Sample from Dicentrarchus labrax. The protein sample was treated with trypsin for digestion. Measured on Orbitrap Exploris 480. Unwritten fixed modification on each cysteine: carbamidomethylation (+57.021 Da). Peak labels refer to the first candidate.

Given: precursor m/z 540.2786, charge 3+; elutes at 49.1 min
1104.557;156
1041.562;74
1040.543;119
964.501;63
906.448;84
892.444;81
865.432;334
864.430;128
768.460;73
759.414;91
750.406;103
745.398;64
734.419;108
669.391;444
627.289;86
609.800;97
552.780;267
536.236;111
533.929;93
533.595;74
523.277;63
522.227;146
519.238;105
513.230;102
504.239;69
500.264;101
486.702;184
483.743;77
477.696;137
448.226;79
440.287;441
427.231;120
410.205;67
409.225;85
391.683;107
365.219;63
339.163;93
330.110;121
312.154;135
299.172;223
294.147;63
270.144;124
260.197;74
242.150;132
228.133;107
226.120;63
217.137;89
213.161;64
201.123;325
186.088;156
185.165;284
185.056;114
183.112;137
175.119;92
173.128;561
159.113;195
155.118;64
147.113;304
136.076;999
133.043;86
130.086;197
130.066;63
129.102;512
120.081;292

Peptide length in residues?
14 amino acid residues.

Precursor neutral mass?
That works out to 1617.814 Da: (m/z − 1.00728) × 3.

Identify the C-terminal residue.
Residue: lysine (K).

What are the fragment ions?
147.11  y1
260.20  y2
759.41  y6
906.45  y7
1104.56  y9
552.78  y9(2+)
609.80  y10(2+)
201.12  b2
129.10  y1-18
130.09  y1-17
183.11  b2-18
270.14  b3-18
173.13  a2
120.08  imm(F)

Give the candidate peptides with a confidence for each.
1. LSSLNPTM(+15.99)FTHNLK, probability 99%

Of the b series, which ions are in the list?
b2.

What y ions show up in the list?
y1, y2, y6, y7, y9 and y10.

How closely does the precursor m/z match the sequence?
Theory gives m/z 540.2801; the error is then -2.8 ppm.

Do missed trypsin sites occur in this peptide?
No missed cleavages.